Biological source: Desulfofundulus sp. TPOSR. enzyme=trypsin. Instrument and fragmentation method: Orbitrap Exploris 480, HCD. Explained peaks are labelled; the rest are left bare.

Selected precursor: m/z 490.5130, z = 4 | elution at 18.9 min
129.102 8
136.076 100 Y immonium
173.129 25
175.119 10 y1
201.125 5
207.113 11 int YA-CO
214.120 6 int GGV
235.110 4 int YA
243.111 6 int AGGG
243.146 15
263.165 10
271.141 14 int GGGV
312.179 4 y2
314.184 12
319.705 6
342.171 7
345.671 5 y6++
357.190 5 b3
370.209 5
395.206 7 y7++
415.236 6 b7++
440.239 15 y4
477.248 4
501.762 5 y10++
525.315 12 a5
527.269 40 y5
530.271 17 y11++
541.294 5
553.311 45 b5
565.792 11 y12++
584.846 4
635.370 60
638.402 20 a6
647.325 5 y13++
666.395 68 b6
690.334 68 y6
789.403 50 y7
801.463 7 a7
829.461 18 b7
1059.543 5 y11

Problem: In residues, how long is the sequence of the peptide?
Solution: It contains 19 residues.

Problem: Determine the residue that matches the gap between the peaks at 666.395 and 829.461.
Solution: Measured gap 163.066 versus residue mass 163.063: a match to tyrosine (Y).

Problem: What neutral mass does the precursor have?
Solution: A neutral mass of 1958.023 Da follows from (m/z − 1.00728) × 4.

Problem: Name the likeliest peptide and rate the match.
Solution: AERPVIYAGGGVVYSGAHR, probability 0.99

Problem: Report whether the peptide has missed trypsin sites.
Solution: No.

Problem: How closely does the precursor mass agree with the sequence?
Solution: The theoretical value, m/z 490.5103, yields a relative error of +5.4 ppm.